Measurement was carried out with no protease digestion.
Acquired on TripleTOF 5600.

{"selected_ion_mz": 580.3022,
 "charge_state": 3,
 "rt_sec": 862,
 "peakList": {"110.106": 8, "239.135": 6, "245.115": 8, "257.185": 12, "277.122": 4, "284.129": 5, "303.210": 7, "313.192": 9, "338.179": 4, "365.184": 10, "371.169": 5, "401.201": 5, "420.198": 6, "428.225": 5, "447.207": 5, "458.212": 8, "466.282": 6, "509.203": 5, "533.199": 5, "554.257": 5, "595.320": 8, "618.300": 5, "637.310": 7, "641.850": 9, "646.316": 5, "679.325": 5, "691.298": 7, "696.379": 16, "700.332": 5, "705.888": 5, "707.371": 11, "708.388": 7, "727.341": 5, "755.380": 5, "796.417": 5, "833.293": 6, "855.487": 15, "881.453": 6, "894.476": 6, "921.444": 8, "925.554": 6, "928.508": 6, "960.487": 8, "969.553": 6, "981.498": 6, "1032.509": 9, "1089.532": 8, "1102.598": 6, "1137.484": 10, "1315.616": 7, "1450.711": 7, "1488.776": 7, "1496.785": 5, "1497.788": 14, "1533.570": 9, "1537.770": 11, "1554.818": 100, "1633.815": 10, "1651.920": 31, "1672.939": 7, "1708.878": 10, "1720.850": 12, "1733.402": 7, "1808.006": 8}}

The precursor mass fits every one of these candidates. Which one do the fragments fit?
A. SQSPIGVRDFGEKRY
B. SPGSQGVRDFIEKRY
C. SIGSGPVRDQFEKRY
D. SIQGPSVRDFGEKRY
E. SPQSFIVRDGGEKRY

Candidate B. Matched b and y ions per candidate: 5 for A, 12 for B, 5 for C, 6 for D and 6 for E.

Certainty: almost certain
Assignments:
ion	m/z
y2	338.179
y6^2	428.225
y3	466.282
y4	595.320
b12^2	637.310
y10^2	641.850
y11^2	705.888
y5	708.388
y6	855.487
y12	1497.788
y13-17	1537.770
y13	1554.818
y14-18	1633.815
y14	1651.920